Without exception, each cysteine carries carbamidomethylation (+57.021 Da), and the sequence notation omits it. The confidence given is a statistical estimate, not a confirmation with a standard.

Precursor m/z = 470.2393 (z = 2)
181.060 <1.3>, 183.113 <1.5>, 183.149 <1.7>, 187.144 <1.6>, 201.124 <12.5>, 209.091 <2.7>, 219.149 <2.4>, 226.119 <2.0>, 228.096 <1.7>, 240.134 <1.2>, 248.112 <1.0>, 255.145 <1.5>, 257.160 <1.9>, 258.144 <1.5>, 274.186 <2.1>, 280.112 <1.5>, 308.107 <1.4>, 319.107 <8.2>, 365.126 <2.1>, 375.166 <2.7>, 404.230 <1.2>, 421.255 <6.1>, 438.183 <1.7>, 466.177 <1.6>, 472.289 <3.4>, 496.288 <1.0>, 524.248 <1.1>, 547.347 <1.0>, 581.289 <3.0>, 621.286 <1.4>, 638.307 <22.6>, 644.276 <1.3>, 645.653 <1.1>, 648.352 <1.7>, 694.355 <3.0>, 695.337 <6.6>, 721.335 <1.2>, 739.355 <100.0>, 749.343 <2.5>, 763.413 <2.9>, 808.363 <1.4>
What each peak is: y2+ at 274.186; y3+ at 421.255; y4+ at 581.289; y5+ at 638.307; y6+ at 739.355; b2+ at 201.124; y2-NH3+ at 257.160; y3-NH3+ at 404.230; y5-NH3+ at 621.286; y6-H2O+ at 721.335; b2-H2O+ at 183.113; VTG-H2O internal at 240.134; VTG internal at 258.144; CF-CO internal at 280.112; CF internal at 308.107; TGC internal at 319.107; GCF internal at 365.126; TGCF internal at 466.177
Peptide call: TVTGCFVR [99%]
Modifications: only the fixed ones; Chemical formula: C40H66N12O12S; Mass error: -0.4 ppm; Explained intensity: 78%; Cleavages seen: 5 of 7; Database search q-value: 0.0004; Protein's organism: Homo sapiens; Residues the ladder does not order: T1-V2, V7-R8

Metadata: Organism of origin: Homo sapiens. The sample: strain: SupT1; material: Flag immunoprecipitate from cell lysate. The proteins were cleaved with trypsin. Mass spectrometer: Q Exactive. The software merged each recognised isotope cluster into one peak at charge 1.